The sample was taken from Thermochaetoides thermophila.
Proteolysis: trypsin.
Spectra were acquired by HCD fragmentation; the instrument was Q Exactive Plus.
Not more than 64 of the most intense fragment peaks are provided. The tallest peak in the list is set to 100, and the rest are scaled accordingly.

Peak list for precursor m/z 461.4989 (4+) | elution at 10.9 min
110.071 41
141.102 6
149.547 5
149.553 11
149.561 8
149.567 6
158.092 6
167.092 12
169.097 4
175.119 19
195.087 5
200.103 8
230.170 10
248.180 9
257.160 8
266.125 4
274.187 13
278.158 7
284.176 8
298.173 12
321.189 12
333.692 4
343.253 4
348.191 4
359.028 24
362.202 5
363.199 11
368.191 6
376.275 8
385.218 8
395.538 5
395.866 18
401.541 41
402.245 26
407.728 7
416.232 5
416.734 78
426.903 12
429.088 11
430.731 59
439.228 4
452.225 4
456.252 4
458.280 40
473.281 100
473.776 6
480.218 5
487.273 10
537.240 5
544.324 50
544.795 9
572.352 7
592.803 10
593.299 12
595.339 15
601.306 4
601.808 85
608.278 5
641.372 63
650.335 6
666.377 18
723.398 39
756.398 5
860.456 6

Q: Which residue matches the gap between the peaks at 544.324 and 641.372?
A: The two peaks differ by 97.048; this matches proline (P), residue mass 97.053.

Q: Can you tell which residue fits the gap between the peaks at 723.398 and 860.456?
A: With a residue mass of 137.059, histidine (H) matches the gap of 137.058.

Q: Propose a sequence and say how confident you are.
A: [TMT6plex]-IDHAGHINDPAAQVR (0.99)

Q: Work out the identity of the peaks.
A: y4+ 473.28, b9++ 601.81, y6+ 641.37, b6++ 430.73, y5+ 544.32, b9+++ 401.54, immonium H 110.07, b2+ 458.28, b5+ 723.40, y3+ 402.25, y1+ 175.12, b4+ 666.38, b3+ 595.34, y2+ 274.19, y6++ 321.19, b9-NH3++ 593.30, GH-CO internal 167.09, b3++ 298.17, b8+++ 363.20, b7++ 487.27, b9-H2O++ 592.80, intact tag 230.17, y2-NH3+ 257.16, AQ internal 200.10, y3-NH3+ 385.22, y1-NH3+ 158.09, b6+ 860.46, PAAQ internal 368.19, b10++ 650.34, PA-CO internal 141.10, GH internal 195.09, y7+ 756.40, b5++ 362.20, HIND internal 480.22, y4-NH3+ 456.25, HAG internal 266.13, b4++ 333.69, PA internal 169.10, b1+ 343.25

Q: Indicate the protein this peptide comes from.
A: Alkaline phosphatase (CTHT_0027060, G0S6W0, Chaetomium thermophilum), residues 903 to 917.

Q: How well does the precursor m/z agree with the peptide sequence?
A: The m/z should be 461.4998 in theory, so the error is -1.9 ppm.

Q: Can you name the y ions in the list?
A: y1, y2, y3, y4, y5, y6 and y7.